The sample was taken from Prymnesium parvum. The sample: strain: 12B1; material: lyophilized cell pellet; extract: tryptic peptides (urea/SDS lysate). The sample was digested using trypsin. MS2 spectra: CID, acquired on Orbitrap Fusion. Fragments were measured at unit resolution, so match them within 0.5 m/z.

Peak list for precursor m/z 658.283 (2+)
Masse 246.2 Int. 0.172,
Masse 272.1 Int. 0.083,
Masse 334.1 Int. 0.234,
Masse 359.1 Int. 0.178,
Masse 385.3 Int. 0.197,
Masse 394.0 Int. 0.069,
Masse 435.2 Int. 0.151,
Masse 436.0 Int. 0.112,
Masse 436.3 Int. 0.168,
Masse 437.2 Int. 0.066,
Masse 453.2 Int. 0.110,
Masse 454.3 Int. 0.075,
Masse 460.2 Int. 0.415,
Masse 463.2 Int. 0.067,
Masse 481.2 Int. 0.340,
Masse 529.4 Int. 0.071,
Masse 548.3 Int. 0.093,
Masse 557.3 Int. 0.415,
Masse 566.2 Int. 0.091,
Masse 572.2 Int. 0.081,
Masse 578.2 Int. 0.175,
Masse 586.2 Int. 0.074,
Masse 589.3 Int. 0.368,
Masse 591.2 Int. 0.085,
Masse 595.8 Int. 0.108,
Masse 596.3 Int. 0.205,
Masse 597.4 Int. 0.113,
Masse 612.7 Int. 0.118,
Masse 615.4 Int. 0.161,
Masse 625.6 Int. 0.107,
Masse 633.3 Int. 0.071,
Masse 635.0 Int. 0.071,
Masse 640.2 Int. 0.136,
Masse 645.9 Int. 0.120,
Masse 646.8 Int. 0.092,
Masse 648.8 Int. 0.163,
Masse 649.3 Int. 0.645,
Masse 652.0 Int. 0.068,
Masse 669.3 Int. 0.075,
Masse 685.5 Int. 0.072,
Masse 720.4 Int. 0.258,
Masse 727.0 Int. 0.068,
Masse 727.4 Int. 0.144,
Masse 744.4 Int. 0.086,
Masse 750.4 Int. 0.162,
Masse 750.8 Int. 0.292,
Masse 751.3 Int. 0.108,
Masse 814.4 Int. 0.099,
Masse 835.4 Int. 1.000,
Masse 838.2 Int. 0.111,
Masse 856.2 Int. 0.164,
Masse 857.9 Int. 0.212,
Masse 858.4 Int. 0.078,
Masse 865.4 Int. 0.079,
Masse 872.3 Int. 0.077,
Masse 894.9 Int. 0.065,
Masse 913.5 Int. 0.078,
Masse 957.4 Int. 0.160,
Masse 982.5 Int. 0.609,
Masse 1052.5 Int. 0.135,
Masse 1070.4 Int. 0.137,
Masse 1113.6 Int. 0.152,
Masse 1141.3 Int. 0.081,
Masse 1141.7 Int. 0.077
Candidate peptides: {"SDMFDMETIAR": "99%"}
PTMs: none | Molecular formula: C54H86N14O20S2 | Intensity explained: 57% | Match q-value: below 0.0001 | Protein match: Calmodulin-lysine N-methyltransferase (AB1Y20_019647, A0AB34JSX0) | Protein positions: 237-247 | Protein's organism: Prymnesium parvum | Neutral mass: 1314.551 Da
Ions assigned:
246.2  y2
334.1  b3
453.2  a4
460.2  y4
463.2  b4-H2O
481.2  b4
557.3  y9 2+
578.2  b5-H2O
589.3  y5
596.3  b5
649.3  precursor-H2O 2+
720.4  y6
727.4  b6
835.4  y7
838.2  b7-H2O
856.2  b7
957.4  b8
982.5  y8
1052.5  b9-H2O
1070.4  b9
1113.6  y9
1141.7  b10